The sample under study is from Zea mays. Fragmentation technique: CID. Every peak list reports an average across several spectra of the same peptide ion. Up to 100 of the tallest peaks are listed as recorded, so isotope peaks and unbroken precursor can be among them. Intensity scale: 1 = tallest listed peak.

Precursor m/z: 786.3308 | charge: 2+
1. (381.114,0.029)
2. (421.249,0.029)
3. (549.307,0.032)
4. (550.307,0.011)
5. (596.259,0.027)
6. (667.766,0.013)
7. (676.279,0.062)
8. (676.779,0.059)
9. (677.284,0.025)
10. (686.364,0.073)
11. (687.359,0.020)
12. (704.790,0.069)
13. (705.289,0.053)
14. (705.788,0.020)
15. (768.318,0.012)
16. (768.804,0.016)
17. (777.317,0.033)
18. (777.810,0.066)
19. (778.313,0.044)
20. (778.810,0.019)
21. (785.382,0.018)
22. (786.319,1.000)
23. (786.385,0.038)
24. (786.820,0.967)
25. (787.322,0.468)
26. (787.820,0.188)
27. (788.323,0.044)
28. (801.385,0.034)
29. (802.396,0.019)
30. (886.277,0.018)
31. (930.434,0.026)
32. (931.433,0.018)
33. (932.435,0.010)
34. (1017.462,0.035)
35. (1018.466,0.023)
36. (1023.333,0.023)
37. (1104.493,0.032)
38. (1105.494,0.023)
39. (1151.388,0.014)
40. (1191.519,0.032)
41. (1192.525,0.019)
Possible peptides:
#1 YGC(cam)SSSEDHQFVR [99%]
Modified residues: carbamidomethylation on C3
Explained intensity: 97%
Bond coverage: 10 of 12
Order not fixed by the main ion series: F11-R13
Ions assigned:
* 786.319 = precursor++
* 786.820 = precursor++ 13C
* 787.322 = precursor++ 13C2
* 787.820 = precursor++ 13C3
* 686.364 = y5
* 704.790 = y12++
* 777.810 = precursor-NH3++
* 676.279 = y11++
* 676.779 = y11++ 13C
* 705.289 = y12++ 13C
* 778.313 = precursor-NH3++ 13C
* 1017.462 = y8
* 801.385 = y6
* 777.317 = precursor-H2O++
* 1191.519 = y10
* 549.307 = y4
* 1104.493 = y9
* 381.114 = b3
* 421.249 = y3
* 596.259 = y10++
* 930.434 = y7
* 677.284 = y11++ 13C2
* 1105.494 = y9 13C
* 1018.466 = y8 13C
* 1023.333 = b9
* 705.788 = y12++ 13C2
* 687.359 = y5 13C
* 1192.525 = y10 13C
* 778.810 = precursor-NH3++ 13C2
* 802.396 = y6 13C
* 931.433 = y7 13C
* 886.277 = b8
* 1151.388 = b10
* 667.766 = y11-NH3++
* 550.307 = y4 13C
* 932.435 = y7 13C2